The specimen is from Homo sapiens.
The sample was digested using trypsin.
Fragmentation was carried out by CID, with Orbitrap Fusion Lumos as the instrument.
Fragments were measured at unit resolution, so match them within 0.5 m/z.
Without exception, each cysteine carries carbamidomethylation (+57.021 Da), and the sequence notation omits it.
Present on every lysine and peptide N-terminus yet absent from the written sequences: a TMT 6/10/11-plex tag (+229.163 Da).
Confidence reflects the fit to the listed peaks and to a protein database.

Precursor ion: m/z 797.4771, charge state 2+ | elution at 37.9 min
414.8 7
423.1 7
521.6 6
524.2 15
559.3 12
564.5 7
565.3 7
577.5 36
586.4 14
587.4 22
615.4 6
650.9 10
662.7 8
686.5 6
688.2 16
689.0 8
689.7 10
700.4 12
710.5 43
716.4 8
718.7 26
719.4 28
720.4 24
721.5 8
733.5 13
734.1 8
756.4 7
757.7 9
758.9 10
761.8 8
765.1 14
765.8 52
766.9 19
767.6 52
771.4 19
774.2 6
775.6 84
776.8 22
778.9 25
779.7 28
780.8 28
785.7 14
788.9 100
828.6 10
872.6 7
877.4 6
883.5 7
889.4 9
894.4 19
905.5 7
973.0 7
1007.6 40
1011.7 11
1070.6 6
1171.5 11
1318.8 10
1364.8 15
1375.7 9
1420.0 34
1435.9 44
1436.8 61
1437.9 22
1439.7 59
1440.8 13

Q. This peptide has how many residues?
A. Length: 9 residues.

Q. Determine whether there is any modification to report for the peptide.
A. Nope.

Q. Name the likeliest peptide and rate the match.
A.
1. KIQQNTFTR, probability 99%

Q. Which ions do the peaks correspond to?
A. 423.1 [y3]; 524.2 [y4]; 559.3 [a1]; 586.4 [b6^2]; 587.4 [b1]; 700.4 [b2]; 710.5 [b8^2]; 788.9 [precursor-H2O^2]; 828.6 [b3]; 877.4 [y7-NH3]; 894.4 [y7]; 1007.6 [y8]; 1070.6 [b5]; 1318.8 [b7]; 1420.0 [b8]

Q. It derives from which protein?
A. Filamin-A (FLNA, P21333), residues 43 to 51; it is shared, with other genes numbering 2.